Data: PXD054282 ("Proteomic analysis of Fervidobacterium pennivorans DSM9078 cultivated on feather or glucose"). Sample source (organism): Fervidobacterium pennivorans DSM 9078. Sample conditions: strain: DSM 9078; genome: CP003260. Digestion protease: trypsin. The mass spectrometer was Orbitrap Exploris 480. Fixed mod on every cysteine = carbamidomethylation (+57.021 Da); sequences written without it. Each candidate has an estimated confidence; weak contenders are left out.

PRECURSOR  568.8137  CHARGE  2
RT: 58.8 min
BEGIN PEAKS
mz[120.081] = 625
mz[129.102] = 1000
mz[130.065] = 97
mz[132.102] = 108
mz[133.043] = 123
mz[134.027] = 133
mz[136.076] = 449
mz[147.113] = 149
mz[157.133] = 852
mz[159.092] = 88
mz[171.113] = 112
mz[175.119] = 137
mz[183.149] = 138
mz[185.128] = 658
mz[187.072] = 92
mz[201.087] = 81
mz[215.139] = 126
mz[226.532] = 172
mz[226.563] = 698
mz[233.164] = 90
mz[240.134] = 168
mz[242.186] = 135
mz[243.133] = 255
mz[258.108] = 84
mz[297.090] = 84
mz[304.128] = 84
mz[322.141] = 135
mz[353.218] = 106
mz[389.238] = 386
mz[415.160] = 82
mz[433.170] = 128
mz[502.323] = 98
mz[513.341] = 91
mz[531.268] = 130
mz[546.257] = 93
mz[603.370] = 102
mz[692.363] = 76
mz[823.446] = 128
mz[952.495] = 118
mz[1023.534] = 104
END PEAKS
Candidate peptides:
* LAEGYTIKEL 0.99
Calculated mass: 1135.6125 Da; Explained intensity: 42%; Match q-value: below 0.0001; Protein's organism: Fervidobacterium pennivorans; Measured neutral mass: 1135.613 Da; Stretches of unproven order: G4-Y5, K8-E9
Identified fragments:
132.102 y1 +L
389.238 y3 +KE
502.323 y4 +I
603.370 y5 +T
823.446 y7 +GY
952.495 y8 +E
1023.534 y9 +A
185.128 b2 +LA
243.133 y2-H2O
157.133 a2
258.108 internal AEG
304.128 internal GYT-H2O
322.141 internal GYT
136.076 imm Y